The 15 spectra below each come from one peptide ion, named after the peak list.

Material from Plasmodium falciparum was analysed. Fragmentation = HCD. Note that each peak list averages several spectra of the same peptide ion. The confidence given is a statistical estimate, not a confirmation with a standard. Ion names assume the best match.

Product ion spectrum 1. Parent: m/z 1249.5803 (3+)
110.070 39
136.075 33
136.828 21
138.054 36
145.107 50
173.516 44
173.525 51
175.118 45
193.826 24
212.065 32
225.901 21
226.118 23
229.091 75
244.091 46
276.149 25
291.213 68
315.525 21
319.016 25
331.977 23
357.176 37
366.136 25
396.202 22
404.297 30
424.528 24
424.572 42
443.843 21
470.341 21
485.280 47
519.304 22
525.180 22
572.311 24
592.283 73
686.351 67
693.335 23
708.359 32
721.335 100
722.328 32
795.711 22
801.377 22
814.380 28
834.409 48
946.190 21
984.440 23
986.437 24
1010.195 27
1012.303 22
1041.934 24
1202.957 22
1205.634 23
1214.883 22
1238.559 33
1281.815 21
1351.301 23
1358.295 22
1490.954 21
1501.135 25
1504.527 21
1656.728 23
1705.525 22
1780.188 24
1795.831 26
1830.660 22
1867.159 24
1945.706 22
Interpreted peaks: y1 at 175.118, y4 at 485.280, y5 at 572.311, y6 at 686.351, y7 at 801.377, y11 2+ at 708.359, b1 at 276.149, b4 at 592.283, b6 at 834.409, y13-NH3 2+ at 814.380, int. NEI at 357.176, intact tag at 145.107
Interpretation: [+144.1021]-MTTNEILNEINNNNNNDNDNNNK[+144.1021]DNSPVNR - 0.90
Elemental formula: C142[13C]6H240N50[15N]2O60S
Bonds covered: 9 of 29

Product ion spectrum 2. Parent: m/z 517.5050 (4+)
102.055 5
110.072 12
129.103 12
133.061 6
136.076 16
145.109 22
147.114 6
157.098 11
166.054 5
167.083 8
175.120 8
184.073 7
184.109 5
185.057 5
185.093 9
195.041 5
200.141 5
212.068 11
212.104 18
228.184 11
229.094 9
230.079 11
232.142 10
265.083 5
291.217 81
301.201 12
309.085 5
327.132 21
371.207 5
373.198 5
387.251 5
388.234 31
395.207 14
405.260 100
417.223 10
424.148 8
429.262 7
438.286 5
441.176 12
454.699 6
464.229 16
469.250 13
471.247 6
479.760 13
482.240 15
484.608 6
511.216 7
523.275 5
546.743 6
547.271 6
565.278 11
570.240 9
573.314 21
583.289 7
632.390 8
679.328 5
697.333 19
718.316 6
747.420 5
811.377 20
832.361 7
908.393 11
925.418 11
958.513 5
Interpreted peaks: y1 at 291.217, y2 at 405.260, y4 at 632.390, y5 at 747.420, y7 at 958.513, y7 2+ at 479.760, y8 2+ at 523.275, b1 at 232.142, b2 at 395.207, b3 at 482.240, b4 at 583.289, b5 at 697.333, b6 at 811.377, b7 at 925.418, y2-H2O at 387.251, y2-NH3 at 388.234, y7-NH3 2+ at 471.247, b3-H2O at 464.229, b4-H2O at 565.278, b5-H2O at 679.328, b7-NH3 at 908.393, int. PS-CO at 157.098, int. PS-H2O at 167.083, int. NP-CO at 184.109, int. PS at 185.093, int. NP at 212.104, int. NN at 229.094, int. ND at 230.079, int. PND at 327.132, int. PNDN at 441.176, int. PSPND at 511.216, Y immonium at 136.076, intact tag at 145.109
Interpretation: [+144.1021]-SYSTNNNPSPNDNLNK[+144.1021] - 0.99
Elemental formula: C80[13C]6H135N25[15N]2O32
Bonds covered: 13 of 15

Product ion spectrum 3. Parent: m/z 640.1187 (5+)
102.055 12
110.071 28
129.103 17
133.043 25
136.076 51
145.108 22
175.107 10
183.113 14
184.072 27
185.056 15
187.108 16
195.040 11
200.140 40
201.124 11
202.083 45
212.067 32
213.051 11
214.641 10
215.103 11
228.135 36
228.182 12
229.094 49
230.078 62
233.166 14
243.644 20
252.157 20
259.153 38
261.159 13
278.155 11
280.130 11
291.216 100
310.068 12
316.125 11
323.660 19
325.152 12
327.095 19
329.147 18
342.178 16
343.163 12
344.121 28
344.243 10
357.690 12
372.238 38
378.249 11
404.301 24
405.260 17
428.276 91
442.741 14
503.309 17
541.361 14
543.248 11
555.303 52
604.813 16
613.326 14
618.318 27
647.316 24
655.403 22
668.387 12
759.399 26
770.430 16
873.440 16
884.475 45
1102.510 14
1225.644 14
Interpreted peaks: y1 at 291.216, y2 at 428.276, y2 2+ at 214.641, y3 at 541.361, y4 at 655.403, y5 at 770.430, y6 at 884.475, y6 2+ at 442.741, y9 at 1225.644, y9 2+ at 613.326, b1 at 259.153, b2 at 372.238, b5 at 759.399, b6 at 873.440, b8 at 1102.510, y9-NH3 2+ at 604.813, a2 at 344.243, int. NSN at 316.125, int. NDV at 329.147, int. INN at 342.178, int. DNI at 343.163, int. NND at 344.121, H immonium at 110.071, C(cam) immonium at 133.043, intact tag at 145.108
Interpretation: [+144.1021]-NINC[+57.0215]INNDVDNINSNINNINDNIHK[+144.1021] - 0.99
Elemental formula: C125[13C]6H214N42[15N]2O47S
Bonds covered: 12 of 24

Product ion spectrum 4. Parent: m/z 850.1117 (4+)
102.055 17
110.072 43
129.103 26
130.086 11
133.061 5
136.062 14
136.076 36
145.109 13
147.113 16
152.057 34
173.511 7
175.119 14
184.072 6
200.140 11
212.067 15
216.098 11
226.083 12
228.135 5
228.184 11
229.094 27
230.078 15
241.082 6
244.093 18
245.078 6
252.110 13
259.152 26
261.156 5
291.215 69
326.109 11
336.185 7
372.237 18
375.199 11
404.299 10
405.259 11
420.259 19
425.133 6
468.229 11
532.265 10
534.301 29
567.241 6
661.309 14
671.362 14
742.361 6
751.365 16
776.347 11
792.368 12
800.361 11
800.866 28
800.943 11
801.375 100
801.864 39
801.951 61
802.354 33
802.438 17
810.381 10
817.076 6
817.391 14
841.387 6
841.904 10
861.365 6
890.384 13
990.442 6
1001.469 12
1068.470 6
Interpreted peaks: y1 at 291.215, y2 at 420.259, y3 at 534.301, y4 at 671.362, y4 2+ at 336.185, y7 at 1001.469, b1 at 259.152, b2 at 372.237, b3 at 532.265, b4 at 661.309, E immonium at 102.055, H immonium at 110.072, Y immonium at 136.076, intact tag at 145.109
Interpretation: [+144.1021]-NIC[+57.0215]ENNNENYSENHNENYSENHNEK[+144.1021] - 0.90
Elemental formula: C131[13C]6H201N43[15N]2O55S
Bonds covered: 9 of 24

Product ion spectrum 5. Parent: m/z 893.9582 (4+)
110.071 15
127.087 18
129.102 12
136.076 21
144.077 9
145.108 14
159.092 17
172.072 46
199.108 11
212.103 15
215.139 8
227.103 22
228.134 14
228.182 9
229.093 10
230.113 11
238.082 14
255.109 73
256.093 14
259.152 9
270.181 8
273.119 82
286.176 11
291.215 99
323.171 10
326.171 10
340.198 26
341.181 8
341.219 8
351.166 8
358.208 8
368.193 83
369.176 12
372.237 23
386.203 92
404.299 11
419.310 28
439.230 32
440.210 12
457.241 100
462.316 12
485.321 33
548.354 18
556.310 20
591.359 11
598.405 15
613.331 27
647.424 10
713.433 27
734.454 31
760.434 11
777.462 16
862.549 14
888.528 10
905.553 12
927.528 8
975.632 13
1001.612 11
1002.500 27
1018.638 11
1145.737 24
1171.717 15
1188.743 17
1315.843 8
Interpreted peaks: y1 at 291.215, y7 at 1002.500, b1 at 259.152, b2 at 372.237, b3 at 485.321, b4 at 598.405, b5 at 713.433, b7 at 927.528, Y immonium at 136.076, W immonium at 159.092, intact tag at 145.108
Interpretation: [+144.1021]-NIIIDVDSINPEVYQTQWNALPEQNNEK[+144.1021] - 0.90
Elemental formula: C152[13C]6H246N40[15N]2O52
Bonds covered: 8 of 27

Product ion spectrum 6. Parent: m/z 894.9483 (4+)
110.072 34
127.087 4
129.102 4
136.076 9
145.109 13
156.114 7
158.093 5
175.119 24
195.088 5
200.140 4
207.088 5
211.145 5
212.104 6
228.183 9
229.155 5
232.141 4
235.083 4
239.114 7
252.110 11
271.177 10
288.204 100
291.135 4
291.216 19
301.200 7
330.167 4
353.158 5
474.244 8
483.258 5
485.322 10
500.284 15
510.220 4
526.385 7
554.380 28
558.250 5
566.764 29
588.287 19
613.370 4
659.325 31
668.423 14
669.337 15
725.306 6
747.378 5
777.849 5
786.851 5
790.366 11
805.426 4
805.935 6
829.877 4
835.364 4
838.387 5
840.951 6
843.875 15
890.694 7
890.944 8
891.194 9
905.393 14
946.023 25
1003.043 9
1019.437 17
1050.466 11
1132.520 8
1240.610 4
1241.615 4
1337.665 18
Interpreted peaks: y1 at 175.119, y2 at 288.204, y4 at 500.284, y5 at 613.370, y11 at 1240.610, y12 at 1337.665, y12 2+ at 669.337, y14 2+ at 840.951, y16 2+ at 946.023, y17 2+ at 1003.043, b1 at 232.141, b3 at 474.244, b4 at 588.287, b5 at 659.325, b6 at 790.366, b7 at 905.393, b8 at 1019.437, b9 at 1132.520, b13 2+ at 786.851, b14 2+ at 843.875, b18 3+ at 747.378, y1-NH3 at 158.093, y2-NH3 at 271.177, y4-NH3 at 483.258, b13-H2O 2+ at 777.849, b14-NH3 2+ at 835.364, p-NH3 4+ at 890.694, int. PL at 211.145, int. NP at 212.104, int. TH at 239.114, int. HN at 252.110, int. THN at 353.158, int. PLAK[+144.1021] at 554.380, H immonium at 110.072, intact tag at 145.109, p-NH3 4+ M+1 at 890.944, p-NH3 4+ M+2 at 891.194, y11 M+1 at 1241.615
Interpretation: [+144.1021]-SQNNAMDNLMATHNPLAK[+144.1021]PPGNMNNIPDLR - 0.99
Elemental formula: C144[13C]6H246N46[15N]2O47S3
Bonds covered: 17 of 29

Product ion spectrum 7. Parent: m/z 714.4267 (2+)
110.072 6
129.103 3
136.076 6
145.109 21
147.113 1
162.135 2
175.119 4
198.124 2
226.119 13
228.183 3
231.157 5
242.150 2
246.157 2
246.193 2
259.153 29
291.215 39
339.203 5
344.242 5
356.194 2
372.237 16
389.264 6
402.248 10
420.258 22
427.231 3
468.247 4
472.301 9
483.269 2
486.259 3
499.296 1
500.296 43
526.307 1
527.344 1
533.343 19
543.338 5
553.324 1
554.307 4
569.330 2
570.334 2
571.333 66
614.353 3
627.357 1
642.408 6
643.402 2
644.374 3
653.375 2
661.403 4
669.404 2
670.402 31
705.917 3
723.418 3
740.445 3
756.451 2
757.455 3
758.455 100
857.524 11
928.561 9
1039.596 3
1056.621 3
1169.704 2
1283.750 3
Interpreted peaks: y1 at 291.215, y2 at 420.258, y3 at 533.343, y4 at 661.403, y5 at 758.455, y6 at 857.524, y7 at 928.561, y8 at 1056.621, y9 at 1169.704, b1 at 259.153, b2 at 372.237, b3 at 500.296, b4 at 571.333, b5 at 670.402, y2-H2O at 402.248, y4-NH3 at 644.374, y5-H2O at 740.445, y8-NH3 at 1039.596, b3-NH3 at 483.269, b4-H2O at 553.324, b4-NH3 at 554.307, b5-NH3 at 653.375, a1 at 231.157, a2 at 344.242, a3 at 472.301, a4 at 543.338, a5 at 642.408, p-NH3 2+ at 705.917, int. PQ-CO at 198.124, int. PQ at 226.119, int. LQ at 242.150, int. PQI at 339.203, int. PQIE at 468.247, intact tag at 145.109, a5 M+1 at 643.402
Interpretation: [+144.1021]-NLQAVPQIEK[+144.1021] - 0.99
Elemental formula: C58[13C]6H110N16[15N]2O18
Bonds covered: 9 of 9

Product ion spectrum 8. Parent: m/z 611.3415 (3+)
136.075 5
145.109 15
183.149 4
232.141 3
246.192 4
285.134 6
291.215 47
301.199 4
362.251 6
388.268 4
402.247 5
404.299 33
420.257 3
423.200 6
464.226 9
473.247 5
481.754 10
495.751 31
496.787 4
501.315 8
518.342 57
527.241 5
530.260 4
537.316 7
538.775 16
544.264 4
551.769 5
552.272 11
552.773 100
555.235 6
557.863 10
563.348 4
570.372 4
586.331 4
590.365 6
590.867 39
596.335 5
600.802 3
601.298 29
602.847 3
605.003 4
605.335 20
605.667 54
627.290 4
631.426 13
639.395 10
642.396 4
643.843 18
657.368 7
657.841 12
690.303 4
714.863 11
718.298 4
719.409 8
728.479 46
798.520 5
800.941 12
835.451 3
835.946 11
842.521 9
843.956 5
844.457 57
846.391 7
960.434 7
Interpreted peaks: y1 at 291.215, y2 at 404.299, y3 at 518.342, y4 at 631.426, y5 at 728.479, y6 at 842.521, y7 2+ at 557.863, y8 2+ at 639.395, y9 2+ at 719.409, y10 2+ at 800.941, b1 at 232.141, b3 at 555.235, b4 at 718.298, b5 2+ at 495.751, b6 2+ at 552.773, b7 2+ at 601.298, b8 2+ at 657.841, b9 2+ at 714.863, y3-NH3 at 501.315, b6-NH3 2+ at 544.264, a3 at 527.241, a4 at 690.303, p-H2O 3+ at 605.335, p-NH3 3+ at 605.667, Y immonium at 136.075, intact tag at 145.109
Interpretation: [+144.1021]-SYC[+57.0215]YK[+144.1021]NPLNLK[+144.1021] - 0.99
Elemental formula: C75[13C]9H134N19[15N]3O21S
Bonds covered: 10 of 10

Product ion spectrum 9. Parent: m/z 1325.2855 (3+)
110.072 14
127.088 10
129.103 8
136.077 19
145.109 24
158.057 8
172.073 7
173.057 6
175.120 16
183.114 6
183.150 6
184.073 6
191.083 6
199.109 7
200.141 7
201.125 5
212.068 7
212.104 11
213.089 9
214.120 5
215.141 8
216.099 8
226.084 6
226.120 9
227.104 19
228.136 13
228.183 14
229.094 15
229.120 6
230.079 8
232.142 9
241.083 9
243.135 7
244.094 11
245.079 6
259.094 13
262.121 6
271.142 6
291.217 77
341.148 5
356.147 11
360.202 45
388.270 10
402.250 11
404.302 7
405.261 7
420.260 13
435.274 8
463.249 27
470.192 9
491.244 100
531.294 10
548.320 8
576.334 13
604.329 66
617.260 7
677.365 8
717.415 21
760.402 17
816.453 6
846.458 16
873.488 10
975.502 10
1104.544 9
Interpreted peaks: y1 at 291.217, y2 at 420.260, y3 at 548.320, y4 at 677.365, b1 at 232.142, b2 at 360.202, b3 at 491.244, b4 at 604.329, b5 at 717.415, b6 at 846.458, b7 at 975.502, b8 at 1104.544, y2-H2O at 402.250, y3-NH3 at 531.294, y5-CH4SO at 760.402, y6-CH4SO at 873.488, a3 at 463.249, a4 at 576.334, int. EP-CO at 199.109, int. LN-CO at 200.141, int. LE-CO at 215.141, int. EN-CO at 216.099, int. EN-H2O at 226.084, int. EP at 227.104, int. LN at 228.136, int. EE-H2O at 241.083, int. LE at 243.135, int. EN at 244.094, int. ED at 245.079, int. EE at 259.094, int. NF at 262.121, int. EEP at 356.147, int. PEEN at 470.192, int. PEENF at 617.260, intact tag at 145.109
Interpretation: [+144.1021]-SQMILEEEPEENFEEDADEELNK[+144.1021]LM[+15.9949]EQEK[+144.1021] - 0.90
Elemental formula: C159[13C]9H265N38[15N]3O65S2
Bonds covered: 12 of 28

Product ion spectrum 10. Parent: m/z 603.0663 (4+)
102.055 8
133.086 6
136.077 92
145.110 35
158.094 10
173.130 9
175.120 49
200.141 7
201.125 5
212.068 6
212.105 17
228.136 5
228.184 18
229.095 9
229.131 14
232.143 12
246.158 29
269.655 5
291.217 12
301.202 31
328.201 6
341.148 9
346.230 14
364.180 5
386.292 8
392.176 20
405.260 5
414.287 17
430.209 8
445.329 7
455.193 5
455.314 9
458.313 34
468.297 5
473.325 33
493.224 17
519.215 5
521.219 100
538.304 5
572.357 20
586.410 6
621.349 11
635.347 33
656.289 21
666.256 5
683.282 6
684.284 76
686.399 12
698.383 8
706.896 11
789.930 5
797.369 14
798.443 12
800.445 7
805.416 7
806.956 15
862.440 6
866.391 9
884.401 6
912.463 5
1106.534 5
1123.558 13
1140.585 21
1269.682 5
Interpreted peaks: y1 at 175.120, y2 at 246.158, y4 at 458.313, y5 at 572.357, y6 at 686.399, y7 at 800.445, y10 at 1140.585, y11 2+ at 706.896, y13 2+ at 806.956, y13 3+ at 538.304, b1 at 232.143, b2 at 392.176, b3 at 521.219, b4 at 684.284, b5 at 797.369, b6 at 884.401, b8 at 1269.682, b8 2+ at 635.347, b11 2+ at 805.416, b12 2+ at 862.440, y1-NH3 at 158.094, y2-NH3 at 229.131, y3-NH3 at 328.201, y8-NH3 at 912.463, y10-NH3 at 1123.558, y11-NH3 2+ at 698.383, y13-NH3 2+ at 798.443, b6-H2O at 866.391, a2 at 364.180, a3 at 493.224, a4 at 656.289, int. IS-CO at 173.130, int. NI-CO at 200.141, int. IS at 201.125, int. PN at 212.105, int. NI at 228.136, int. NN at 229.095, int. PNE at 341.148, int. LK[+144.1021] at 386.292, int. PNEN at 455.193, int. SLK[+144.1021]-H2O at 455.314, int. SLK[+144.1021] at 473.325, int. ISLK[+144.1021] at 586.410, int. PNENNN at 683.282, E immonium at 102.055, Y immonium at 136.077, intact tag at 145.110
Interpretation: [+144.1021]-SC[+57.0215]EYISLK[+144.1021]PNENNNIVAR - 0.99
Elemental formula: C97[13C]6H169N29[15N]2O33S
Bonds covered: 14 of 17

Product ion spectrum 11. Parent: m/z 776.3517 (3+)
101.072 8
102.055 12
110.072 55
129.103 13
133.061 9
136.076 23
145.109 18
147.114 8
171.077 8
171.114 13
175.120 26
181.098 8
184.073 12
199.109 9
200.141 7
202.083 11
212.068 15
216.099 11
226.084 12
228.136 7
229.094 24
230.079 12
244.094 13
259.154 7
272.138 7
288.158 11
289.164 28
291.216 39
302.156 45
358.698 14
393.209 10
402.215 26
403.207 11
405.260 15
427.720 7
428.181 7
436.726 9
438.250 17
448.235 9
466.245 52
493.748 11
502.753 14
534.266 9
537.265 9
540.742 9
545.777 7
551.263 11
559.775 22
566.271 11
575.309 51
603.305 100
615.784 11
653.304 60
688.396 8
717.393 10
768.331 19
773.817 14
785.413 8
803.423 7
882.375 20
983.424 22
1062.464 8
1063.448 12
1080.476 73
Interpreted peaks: y1 at 175.120, y2 at 289.164, y3 at 403.207, y4 at 566.271, y5 at 653.304, y6 at 768.331, y7 at 882.375, y8 at 983.424, y9 at 1080.476, y9 2+ at 540.742, b3 at 466.245, b4 at 603.305, b4 2+ at 302.156, b5 2+ at 358.698, b6 at 803.423, b6 2+ at 402.215, b8 2+ at 502.753, b9 2+ at 559.775, y2-NH3 at 272.138, y9-H2O at 1062.464, y9-NH3 at 1063.448, b3-H2O at 448.235, b6-H2O at 785.413, b6-H2O 2+ at 393.209, b7-H2O 2+ at 436.726, b8-H2O 2+ at 493.748, b9-NH3 2+ at 551.263, b10-NH3 2+ at 615.784, a3 at 438.250, a4 at 575.309, int. PT-CO at 171.114, int. PT-H2O at 181.098, int. SN-H2O at 184.073, int. PT at 199.109, int. SN at 202.083, int. TN at 216.099, int. NE-H2O at 226.084, int. NN at 229.094, int. ND at 230.079, int. NE at 244.094, int. ISS at 288.158, int. PTND at 428.181, E immonium at 102.055, H immonium at 110.072, Y immonium at 136.076, intact tag at 145.109
Interpretation: [+144.1021]-SSFHISSNNEPTNDSYNNR - 0.99
Elemental formula: C93[13C]3H143N30[15N]O37
Bonds covered: 15 of 18

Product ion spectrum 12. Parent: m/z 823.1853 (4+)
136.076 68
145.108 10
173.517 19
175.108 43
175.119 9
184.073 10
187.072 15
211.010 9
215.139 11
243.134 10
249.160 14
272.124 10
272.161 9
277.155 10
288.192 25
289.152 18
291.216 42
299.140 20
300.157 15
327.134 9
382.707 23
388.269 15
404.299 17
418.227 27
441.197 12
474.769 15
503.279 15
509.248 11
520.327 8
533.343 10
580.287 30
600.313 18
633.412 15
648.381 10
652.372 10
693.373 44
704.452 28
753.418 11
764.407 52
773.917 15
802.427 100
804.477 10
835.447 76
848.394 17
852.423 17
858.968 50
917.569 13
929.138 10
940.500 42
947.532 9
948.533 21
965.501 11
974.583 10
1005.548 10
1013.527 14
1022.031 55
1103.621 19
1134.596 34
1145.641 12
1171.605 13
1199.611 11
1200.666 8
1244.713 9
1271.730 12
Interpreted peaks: y1 at 291.216, y2 at 404.299, y3 at 533.343, y5 at 804.477, y8 at 1103.621, y10 2+ at 652.372, y12 2+ at 773.917, y13 2+ at 802.427, y14 2+ at 858.968, y15 2+ at 940.500, y16 2+ at 1022.031, y19 2+ at 1171.605, b3 at 509.248, b4 at 580.287, b5 at 693.373, b6 at 764.407, b7 at 835.447, b8 at 948.533, b9 at 1005.548, b10 at 1134.596, y16-NH3 2+ at 1013.527, int. GE at 187.072, int. EI-CO at 215.139, int. EI at 243.134, int. IY-CO at 249.160, int. IY at 277.155, int. YY-CO at 299.140, int. LGE at 300.157, int. YY at 327.134, Y immonium at 136.076, intact tag at 145.108
Interpretation: [+144.1021]-NSYALAALGEIYYLGNESIGIERDEIK[+144.1021] - 0.99
Elemental formula: C142[13C]6H233N35[15N]2O47
Bonds covered: 19 of 26

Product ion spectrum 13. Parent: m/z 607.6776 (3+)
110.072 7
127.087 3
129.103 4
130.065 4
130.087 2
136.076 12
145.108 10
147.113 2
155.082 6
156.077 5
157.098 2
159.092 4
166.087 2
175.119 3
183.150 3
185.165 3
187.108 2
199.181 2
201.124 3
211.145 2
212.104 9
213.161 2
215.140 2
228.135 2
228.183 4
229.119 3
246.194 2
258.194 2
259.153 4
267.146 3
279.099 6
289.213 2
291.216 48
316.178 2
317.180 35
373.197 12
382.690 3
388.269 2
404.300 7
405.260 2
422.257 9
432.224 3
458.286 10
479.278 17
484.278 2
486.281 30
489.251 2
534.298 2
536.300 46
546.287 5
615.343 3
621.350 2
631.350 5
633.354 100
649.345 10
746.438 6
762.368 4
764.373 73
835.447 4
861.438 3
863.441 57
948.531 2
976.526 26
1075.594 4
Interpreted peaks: y1 at 291.216, y2 at 422.257, y3 at 479.278, y4 at 536.300, y5 at 633.354, y5 2+ at 317.180, y6 at 746.438, b1 at 259.153, b2 at 373.197, b3 at 486.281, b4 at 649.345, b5 at 764.373, b6 at 863.441, b7 at 976.526, b8 at 1075.594, a3 at 458.286, a4 at 621.350, a6 at 835.447, a7 at 948.531, int. PG-CO at 127.087, int. PG at 155.082, int. IP-CO at 183.150, int. VL-CO at 185.165, int. IP at 211.145, int. PGG at 212.104, int. VL at 213.161, int. NI at 228.135, int. YD at 279.099, Y immonium at 136.076, intact tag at 145.108
Interpretation: [+144.1021]-NNIYDVLVIPGGMK[+144.1021] - 0.99
Elemental formula: C77[13C]6H137N19[15N]2O22S
Bonds covered: 13 of 13

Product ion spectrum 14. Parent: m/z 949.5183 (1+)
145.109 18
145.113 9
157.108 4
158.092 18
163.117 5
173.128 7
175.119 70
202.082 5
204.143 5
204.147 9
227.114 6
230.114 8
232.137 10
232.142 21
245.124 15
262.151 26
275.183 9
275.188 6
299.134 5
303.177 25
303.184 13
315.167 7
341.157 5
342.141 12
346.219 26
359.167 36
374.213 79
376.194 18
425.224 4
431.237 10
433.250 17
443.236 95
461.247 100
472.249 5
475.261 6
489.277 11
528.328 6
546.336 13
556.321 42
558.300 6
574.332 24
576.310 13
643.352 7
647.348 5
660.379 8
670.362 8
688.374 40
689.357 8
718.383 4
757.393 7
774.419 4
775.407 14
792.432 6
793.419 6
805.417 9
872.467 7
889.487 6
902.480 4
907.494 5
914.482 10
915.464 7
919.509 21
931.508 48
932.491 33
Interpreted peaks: y1 at 175.119, y2 at 262.151, y3 at 376.194, y4 at 489.277, y5 at 576.310, y6 at 647.348, y7 at 718.383, b1 at 232.142, b2 at 303.177, b3 at 374.213, b4 at 461.247, b5 at 574.332, b6 at 688.374, b7 at 775.407, y1-H2O at 157.108, y4-NH3 at 472.249, y5-H2O at 558.300, b4-H2O at 443.236, b5-H2O at 556.321, b6-H2O at 670.362, b7-H2O at 757.393, a1 at 204.147, a2 at 275.183, a3 at 346.219, a4 at 433.250, a5 at 546.336, a6 at 660.379, p-H2O at 931.508, p-NH3 at 932.491, int. NS at 202.082, int. AAS at 230.114, int. SLN at 315.167, intact tag at 145.109
Interpretation: [+144.1021]-SAASLNSR - 0.99
Elemental formula: C35[13C]3H68N13[15N]O14
Bonds covered: 7 of 7

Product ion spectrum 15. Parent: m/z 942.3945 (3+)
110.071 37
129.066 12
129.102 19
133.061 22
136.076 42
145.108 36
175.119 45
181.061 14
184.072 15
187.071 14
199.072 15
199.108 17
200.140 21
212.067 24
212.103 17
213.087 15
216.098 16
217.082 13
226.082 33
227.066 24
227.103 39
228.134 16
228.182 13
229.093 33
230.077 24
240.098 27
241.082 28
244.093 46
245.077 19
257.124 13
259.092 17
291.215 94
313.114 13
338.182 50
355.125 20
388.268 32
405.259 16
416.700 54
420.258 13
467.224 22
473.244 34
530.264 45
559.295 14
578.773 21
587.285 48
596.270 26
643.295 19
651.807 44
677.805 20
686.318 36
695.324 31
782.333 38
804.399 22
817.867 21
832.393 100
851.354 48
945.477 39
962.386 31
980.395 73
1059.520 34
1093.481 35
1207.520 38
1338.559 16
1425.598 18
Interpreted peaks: y1 at 175.119, y2 at 338.182, y3 at 467.224, y4 at 596.270, y6 at 782.333, b3 at 559.295, b6 at 832.393, b6 2+ at 416.700, b7 at 945.477, b7 2+ at 473.244, b8 at 1059.520, b8 2+ at 530.264, b9 2+ at 587.285, b10 2+ at 651.807, b11 2+ at 695.324, b13 2+ at 817.867, y7-H3PO4 at 851.354, y8-H3PO4 at 980.395, y9-H3PO4 at 1093.481, y10-H3PO4 at 1207.520, y11-H3PO4 at 1338.559, y12-H3PO4 at 1425.598, b5-NH3 at 686.318, b9-NH3 2+ at 578.773, b10-NH3 2+ at 643.295, a6 at 804.399, int. GE at 187.071, int. ES-H2O at 199.072, int. IN-CO at 200.140, int. NE-CO at 216.098, int. ES at 217.082, int. NE-H2O at 226.082, int. IN at 228.134, int. NN at 229.093, int. EE-H2O at 241.082, int. NE at 244.093, int. EE at 259.092, Y immonium at 136.076, intact tag at 145.108
Interpretation: [+144.1021]-REESGEINNESMNLES[+79.9663]GEEEYR - 0.99
Elemental formula: C107[13C]3H174N32[15N]O50PS
Bonds covered: 13 of 21